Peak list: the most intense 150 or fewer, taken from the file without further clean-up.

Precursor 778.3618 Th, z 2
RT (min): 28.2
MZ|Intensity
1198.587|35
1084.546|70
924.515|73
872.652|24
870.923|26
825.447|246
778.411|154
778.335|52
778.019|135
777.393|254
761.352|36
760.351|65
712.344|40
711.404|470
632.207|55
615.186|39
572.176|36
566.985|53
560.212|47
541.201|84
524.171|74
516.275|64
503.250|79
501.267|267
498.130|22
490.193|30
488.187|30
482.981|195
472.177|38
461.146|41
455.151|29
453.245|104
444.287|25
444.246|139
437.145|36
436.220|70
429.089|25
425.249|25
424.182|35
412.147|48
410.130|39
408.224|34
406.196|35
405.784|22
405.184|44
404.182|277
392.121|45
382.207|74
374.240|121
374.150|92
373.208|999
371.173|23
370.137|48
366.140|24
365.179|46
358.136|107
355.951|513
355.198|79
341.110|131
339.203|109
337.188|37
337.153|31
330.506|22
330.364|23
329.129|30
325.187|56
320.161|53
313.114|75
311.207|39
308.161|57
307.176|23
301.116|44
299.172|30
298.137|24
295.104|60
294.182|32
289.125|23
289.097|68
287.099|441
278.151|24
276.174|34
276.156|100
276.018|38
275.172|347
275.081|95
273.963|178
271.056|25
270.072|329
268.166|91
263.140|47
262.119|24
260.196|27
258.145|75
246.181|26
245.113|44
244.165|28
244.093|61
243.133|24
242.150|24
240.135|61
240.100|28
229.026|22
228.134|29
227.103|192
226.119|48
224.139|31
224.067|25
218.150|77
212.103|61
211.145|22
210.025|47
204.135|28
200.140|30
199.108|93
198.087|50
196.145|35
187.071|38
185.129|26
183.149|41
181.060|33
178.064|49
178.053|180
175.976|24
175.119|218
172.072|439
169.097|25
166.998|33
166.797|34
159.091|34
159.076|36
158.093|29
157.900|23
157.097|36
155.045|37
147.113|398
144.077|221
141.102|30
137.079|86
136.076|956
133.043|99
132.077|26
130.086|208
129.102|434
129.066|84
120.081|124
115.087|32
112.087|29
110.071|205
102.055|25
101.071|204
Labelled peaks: 147.113 (y1) | 276.156 (y2) | 373.208 (y3) | 444.246 (y4) | 501.267 (y5) | 711.404 (y7) | 825.447 (y8) | 924.515 (y9) | 1084.546 (y10) | 1198.587 (y11) | 172.072 (b1) | 287.099 (b2) | 358.136 (b3) | 472.177 (b4) | 632.207 (b5) | 129.102 (y1-H2O) | 130.086 (y1-NH3) | 258.145 (y2-H2O) | 355.198 (y3-H2O) | 270.072 (b2-NH3) | 341.110 (b3-NH3) | 455.151 (b4-NH3) | 615.186 (b5-NH3) | 144.077 (a1) | 226.119 (int GAP) | 242.150 (int LGA) | 268.166 (int PLG) | 298.137 (int APE) | 301.116 (int DAN) | 325.187 (int NPL) | 339.203 (int PLGA) | 374.150 (int NC(+57.02)V) | 382.207 (int NPLG) | 461.146 (int DANC(+57.02)) | 101.071 (imm. Q) | 102.055 (imm. E) | 133.043 (imm. C(cam))
Interpretation: (+43.01)-QDANC(+57.02)VNPLGAPEK (99%)
Molecular formula: C63H102N20O24S
Mass error: -0.4 ppm
Explained intensity: 44%
Cleavages seen: 12 of 13
From protein: Receptor-type tyrosine-protein phosphatase C (PTPRC, P08575)
Species: Homo sapiens
Measured neutral mass: 1554.709 Da

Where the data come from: The sample under study is from Homo sapiens. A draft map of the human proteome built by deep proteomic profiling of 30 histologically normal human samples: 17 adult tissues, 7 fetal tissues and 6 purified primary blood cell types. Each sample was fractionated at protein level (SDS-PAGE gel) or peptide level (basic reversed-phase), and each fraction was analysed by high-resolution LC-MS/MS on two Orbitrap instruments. Experimental condition: clinical group: histologically normal; time: adult; material: monocytes; extract: basic reversed-phase peptide fractionation; method: basic reversed-phase fractionation, LTQ Orbitrap Velos; fraction: 23. The proteins had been digested by trypsin. The fragmentation method was HCD.